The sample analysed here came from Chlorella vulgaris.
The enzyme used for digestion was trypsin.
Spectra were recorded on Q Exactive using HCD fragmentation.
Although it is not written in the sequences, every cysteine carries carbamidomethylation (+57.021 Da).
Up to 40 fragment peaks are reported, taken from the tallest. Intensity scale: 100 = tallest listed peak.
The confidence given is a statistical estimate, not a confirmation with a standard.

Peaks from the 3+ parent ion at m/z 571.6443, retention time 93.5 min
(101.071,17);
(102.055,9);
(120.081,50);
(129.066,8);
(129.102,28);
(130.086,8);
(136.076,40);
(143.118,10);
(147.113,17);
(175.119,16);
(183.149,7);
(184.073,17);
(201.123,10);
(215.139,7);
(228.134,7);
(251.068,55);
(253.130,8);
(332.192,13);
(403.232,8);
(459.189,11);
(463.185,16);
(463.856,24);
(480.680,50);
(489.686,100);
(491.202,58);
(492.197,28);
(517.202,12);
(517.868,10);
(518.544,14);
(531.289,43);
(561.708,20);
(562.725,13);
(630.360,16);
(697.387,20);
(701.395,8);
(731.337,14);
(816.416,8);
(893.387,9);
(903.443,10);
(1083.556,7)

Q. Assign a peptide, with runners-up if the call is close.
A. KPITEQISDAVGAAGQK (confident, 99%)

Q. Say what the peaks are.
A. 101.071: Q immonium | 102.055: E immonium | 129.102: y1-H2O | 130.086: y1-NH3 | 147.113: y1 | 332.192: y3 | 403.232: y4 | 531.289: y6 | 630.360: y7 | 697.387: b6 | 701.395: y8 | 816.416: y9 | 903.443: y10 | 1083.556: b10

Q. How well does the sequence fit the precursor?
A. The calculated m/z comes out at 571.6441, for an error of +0.4 ppm.

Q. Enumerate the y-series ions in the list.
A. y1, y3, y4, y6, y7, y8, y9 and y10.